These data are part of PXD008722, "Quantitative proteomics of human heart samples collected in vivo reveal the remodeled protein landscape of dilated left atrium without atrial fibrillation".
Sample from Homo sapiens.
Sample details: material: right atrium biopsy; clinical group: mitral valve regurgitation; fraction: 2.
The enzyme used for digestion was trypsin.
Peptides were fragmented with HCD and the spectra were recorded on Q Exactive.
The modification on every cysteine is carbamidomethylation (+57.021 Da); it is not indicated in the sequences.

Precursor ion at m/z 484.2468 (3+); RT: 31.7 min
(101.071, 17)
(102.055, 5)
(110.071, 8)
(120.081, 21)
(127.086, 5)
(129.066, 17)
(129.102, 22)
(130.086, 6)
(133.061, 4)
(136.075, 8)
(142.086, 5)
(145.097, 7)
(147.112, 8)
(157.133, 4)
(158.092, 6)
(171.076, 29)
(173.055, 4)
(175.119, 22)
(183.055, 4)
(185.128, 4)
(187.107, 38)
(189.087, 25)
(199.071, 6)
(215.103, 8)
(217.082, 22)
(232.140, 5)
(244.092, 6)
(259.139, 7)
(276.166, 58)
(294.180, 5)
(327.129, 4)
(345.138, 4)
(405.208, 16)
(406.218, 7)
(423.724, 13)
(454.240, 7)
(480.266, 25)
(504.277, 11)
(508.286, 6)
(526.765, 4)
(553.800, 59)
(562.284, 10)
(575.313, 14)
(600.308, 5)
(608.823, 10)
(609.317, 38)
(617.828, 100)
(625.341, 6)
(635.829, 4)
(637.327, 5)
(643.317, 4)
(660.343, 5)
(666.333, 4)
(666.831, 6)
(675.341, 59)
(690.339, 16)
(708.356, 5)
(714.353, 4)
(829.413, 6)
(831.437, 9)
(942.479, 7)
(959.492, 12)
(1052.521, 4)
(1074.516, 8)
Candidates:
1. TDQFLRDAVETR [0.99]
Modifications: none
Error: -1.8 ppm
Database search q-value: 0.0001
Protein: Ubiquinone biosynthesis protein COQ9, mitochondrial (COQ9, O75208)
Residues: 178-189
Organism: Homo sapiens
Measured neutral mass: 1449.719 Da
Order taken from the database: none
Peak labels: imm(Q) 101.07; imm(E) 102.06; imm(F) 120.08; y1-NH3+ 158.09; y1+ 175.12; a2+ 189.09; b2-H2O+ 199.07; b2+ 217.08; internal DQ 244.09; y2-NH3+ 259.14; y2+ 276.17; b3-H2O+ 327.13; b3+ 345.14; y3+ 405.21; y7++ 423.72; y8++ 480.27; y4+ 504.28; y9++ 553.80; y5+ 575.31; y10-H2O++ 608.82; y10-NH3++ 609.32; y10++ 617.83; y11-H2O++ 666.33; y11-NH3++ 666.83; y11++ 675.34; y6+ 690.34; y7-NH3+ 829.41